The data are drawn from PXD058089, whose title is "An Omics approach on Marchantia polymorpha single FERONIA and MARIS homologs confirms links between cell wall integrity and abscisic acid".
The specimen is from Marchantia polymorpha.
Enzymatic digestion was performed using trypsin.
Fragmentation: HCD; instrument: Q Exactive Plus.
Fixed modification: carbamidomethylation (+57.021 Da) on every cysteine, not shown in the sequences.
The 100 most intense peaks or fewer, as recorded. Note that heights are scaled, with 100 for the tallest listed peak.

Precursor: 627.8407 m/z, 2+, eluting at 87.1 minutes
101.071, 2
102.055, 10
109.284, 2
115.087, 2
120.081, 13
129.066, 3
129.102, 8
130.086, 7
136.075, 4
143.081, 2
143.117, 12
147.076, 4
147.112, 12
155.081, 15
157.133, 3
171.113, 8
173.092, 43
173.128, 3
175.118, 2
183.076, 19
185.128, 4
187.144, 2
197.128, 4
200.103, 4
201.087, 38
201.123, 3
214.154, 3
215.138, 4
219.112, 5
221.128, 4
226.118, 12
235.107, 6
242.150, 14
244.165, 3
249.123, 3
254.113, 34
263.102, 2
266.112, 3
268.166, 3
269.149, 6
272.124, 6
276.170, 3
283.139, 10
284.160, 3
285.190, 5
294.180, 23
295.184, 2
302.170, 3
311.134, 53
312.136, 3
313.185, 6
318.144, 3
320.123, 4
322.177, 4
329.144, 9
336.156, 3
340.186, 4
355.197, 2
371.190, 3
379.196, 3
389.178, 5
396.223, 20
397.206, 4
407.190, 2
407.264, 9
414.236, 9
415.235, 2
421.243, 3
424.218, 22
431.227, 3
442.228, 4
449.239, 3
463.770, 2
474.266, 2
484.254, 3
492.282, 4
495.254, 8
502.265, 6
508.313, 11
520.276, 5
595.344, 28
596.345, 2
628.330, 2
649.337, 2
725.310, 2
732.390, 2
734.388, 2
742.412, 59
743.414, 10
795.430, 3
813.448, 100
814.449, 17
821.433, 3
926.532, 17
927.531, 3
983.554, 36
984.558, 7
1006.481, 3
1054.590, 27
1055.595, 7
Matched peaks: int(AG-CO) = 101.071; a1 = 102.055; int(AA-CO) = 115.087; imm. F = 120.081; int(AG) = 129.066; y1-H2O = 129.102; y1-NH3 = 130.086; int(AA) = 143.081; int(GL-CO) = 143.117; y1 = 147.112; int(LA-CO) = 157.133; int(GL) = 171.113; a2 = 173.092; b2-H2O = 183.076; int(LA) = 185.128; int(TL-CO) = 187.144; int(TL-H2O) = 197.128; int(AAG) = 200.103; b2 = 201.087; int(TL) = 215.138; int(AF) = 219.112; int(FS) = 235.107; int(AGL) = 242.150; b3-H2O = 254.113; b3 = 272.124; y2-H2O = 276.170; int(STL-H2O) = 284.160; y2 = 294.180; y2 isotope = 295.184; int(STL) = 302.170; b4-H2O = 311.134; b4-H2O isotope = 312.136; int(AAGL) = 313.185; int(FST-H2O) = 318.144; b4 = 329.144; int(FST) = 336.156; int(AFST) = 407.190; y3 = 407.264; a5 = 414.236; b5-H2O = 424.218; b5 = 442.228; int(FSTL) = 449.239; y8^2+ = 463.770; y9^2+ = 492.282; b6-H2O = 495.254; y4 = 508.313; y5 = 595.344; y5 isotope = 596.345; y6 = 742.412; y6 isotope = 743.414; y7-H2O = 795.430; y7 = 813.448; y7 isotope = 814.449; y8 = 926.532; y8 isotope = 927.531; y9 = 983.554; y9 isotope = 984.558; y10 = 1054.590; y10 isotope = 1055.595
Best hit: EAAGLAFSTLFK
Confidence: 0.99
Mods: none; Calculated monoisotopic mass: 1253.6656 Da; Error: +1.0 ppm; Bonds covered: 10 of 11; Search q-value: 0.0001; Neutral mass: 1253.667 Da; Stretches of unproven order: E1-A2